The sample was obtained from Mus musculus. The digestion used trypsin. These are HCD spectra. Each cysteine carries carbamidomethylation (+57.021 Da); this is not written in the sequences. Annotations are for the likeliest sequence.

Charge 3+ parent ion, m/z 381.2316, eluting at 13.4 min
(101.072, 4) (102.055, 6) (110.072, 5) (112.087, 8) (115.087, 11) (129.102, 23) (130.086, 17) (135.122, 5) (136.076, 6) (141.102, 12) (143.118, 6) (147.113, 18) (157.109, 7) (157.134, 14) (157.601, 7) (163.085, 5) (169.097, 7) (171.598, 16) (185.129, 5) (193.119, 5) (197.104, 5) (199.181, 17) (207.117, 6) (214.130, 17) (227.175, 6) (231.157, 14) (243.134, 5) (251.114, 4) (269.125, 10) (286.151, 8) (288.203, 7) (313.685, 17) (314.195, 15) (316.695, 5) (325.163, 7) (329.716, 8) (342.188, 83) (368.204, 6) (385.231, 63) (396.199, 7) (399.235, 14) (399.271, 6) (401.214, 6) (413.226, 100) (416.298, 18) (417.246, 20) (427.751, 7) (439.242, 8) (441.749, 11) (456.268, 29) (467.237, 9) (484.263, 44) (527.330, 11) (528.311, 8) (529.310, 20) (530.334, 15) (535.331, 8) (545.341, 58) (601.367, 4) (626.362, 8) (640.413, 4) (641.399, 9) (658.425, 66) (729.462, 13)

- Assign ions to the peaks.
  147.11 is y1+ +K, 416.30 is y3+ +RL, 545.34 is y4+ +E, 658.43 is y5+ +L, 329.72 is y5++, 729.46 is y6+ +A, 214.13 is b2+ +RG, 342.19 is b3+ +Q, 171.60 is b3++, 413.23 is b4+ +A, 207.12 is b4++, 484.26 is b5+ +A, 441.75 is b8++ +LER, 129.10 is y1-H2O+, 130.09 is y1-NH3+, 399.27 is y3-NH3+, 527.33 is y4-H2O+, 528.31 is y4-NH3+, 640.41 is y5-H2O+, 641.40 is y5-NH3+, 456.27 is y8-NH3++, 197.10 is b2-NH3+, 325.16 is b3-NH3+, 163.09 is b3-NH3++, 396.20 is b4-NH3+, 467.24 is b5-NH3+, 314.20 is a3+, 385.23 is a4+, 157.13 is internal-AL-CO, 185.13 is internal-AL, 243.13 is internal-LE, 286.15 is internal-ER, 399.24 is internal-LER, 101.07 is imm. Q, 102.06 is imm. E, 112.09 is imm. R-NH3

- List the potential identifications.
  1. RGQAALERLK (99%)

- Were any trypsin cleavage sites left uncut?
  Yes, 2: after R1 and R8.

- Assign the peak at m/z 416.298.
  The signal at m/z 416.298 corresponds to y3+, namely the last 3 residues (RLK), charge 1+.

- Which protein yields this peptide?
  Large ribosomal subunit protein uL13 (Rpl13a, P19253), residues 94 to 103; the same sequence is also encoded elsewhere (other genes: 1).